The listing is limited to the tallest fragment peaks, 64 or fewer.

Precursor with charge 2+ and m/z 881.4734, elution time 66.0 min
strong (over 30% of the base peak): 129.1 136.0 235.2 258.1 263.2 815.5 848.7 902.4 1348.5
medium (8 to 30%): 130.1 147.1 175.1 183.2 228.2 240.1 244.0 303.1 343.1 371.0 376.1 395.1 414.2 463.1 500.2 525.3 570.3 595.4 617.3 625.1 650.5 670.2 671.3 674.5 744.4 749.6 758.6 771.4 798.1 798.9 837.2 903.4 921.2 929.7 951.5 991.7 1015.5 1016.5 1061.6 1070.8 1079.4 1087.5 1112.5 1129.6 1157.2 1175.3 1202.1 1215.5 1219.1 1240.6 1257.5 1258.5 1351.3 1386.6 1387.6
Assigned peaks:
147.1 → y1
744.4 → y6
815.5 → y7
902.4 → y8
1015.5 → y9
1129.6 → y10
263.2 → b2
129.1 → y1-H2O
1258.5 → b11-NH3
235.2 → a2
136.0 → Y immonium
903.4 → y8 M+1
Hits:
1) VYIEQNLSAQENILK, 99%
Mods: none; Molecular formula: C78H128N20O26; Calculated mass: 1760.9309 Da; Intensity explained: 32%; Cleavages seen: 7 of 14; Observed mass: 1760.932 Da; Stretches of unproven order: V1-Y2, I3-Q5, Q10-L14

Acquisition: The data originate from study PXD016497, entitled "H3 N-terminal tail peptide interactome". Biological source: Xenopus laevis. Enzyme: trypsin. Measured on Orbitrap Fusion (HCD). The fragment scans are low resolution (about ±0.5 m/z).